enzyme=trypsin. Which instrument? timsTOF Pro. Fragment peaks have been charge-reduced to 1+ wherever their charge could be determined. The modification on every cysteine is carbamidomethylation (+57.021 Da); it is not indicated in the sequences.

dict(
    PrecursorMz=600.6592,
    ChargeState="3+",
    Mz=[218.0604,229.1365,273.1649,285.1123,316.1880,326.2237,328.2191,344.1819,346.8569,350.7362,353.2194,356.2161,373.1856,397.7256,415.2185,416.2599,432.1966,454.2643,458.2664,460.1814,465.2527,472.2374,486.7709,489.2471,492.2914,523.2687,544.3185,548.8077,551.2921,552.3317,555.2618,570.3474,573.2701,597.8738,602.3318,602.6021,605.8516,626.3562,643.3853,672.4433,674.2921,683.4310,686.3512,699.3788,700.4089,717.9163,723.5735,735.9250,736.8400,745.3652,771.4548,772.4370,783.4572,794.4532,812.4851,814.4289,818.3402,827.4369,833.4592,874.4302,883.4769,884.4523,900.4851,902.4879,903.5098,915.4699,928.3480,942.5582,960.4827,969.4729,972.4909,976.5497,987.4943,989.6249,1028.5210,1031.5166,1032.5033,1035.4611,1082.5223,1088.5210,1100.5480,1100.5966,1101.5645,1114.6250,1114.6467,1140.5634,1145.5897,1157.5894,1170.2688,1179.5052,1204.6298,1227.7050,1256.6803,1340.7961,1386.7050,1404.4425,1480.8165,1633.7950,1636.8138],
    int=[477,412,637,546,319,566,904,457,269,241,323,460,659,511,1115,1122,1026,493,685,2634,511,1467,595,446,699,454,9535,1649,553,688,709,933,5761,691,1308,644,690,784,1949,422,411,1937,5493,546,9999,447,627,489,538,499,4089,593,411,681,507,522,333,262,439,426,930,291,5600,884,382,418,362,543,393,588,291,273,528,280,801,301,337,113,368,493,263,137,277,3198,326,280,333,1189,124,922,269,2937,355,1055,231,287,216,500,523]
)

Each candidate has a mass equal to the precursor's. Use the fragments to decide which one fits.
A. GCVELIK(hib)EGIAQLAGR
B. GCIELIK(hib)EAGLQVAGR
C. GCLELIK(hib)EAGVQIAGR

C, i.e. GCLELIK(hib)EAGVQIAGR. Matches (b and y ions) = 4 for A, 13 for B and 16 for C.

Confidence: very likely, 90%
Annotated peaks: 218.0604 = b2, 316.1880 = int(K(hib)E-CO), 344.1819 = int(K(hib)E), 356.2161 = int(LEL), 415.2185 = int(K(hib)EA), 416.2599 = y4, 460.1814 = b4, 472.2374 = int(K(hib)EAG), 544.3185 = y5, 548.8077 = y10-H2O++, 555.2618 = b5-H2O, 570.3474 = int(ELIK(hib)), 573.2701 = b5, 605.8516 = y11-NH3++, 626.3562 = y6-NH3, 643.3853 = y6, 686.3512 = b6, 700.4089 = y7, 771.4548 = y8, 783.4572 = y14-NH3++, 883.4769 = b7-NH3, 900.4851 = b7, 1100.5480 = b9, 1114.6250 = y10, 1140.5634 = b10-NH3, 1157.5894 = b10, 1227.7050 = y11, 1256.6803 = b11, 1340.7961 = y12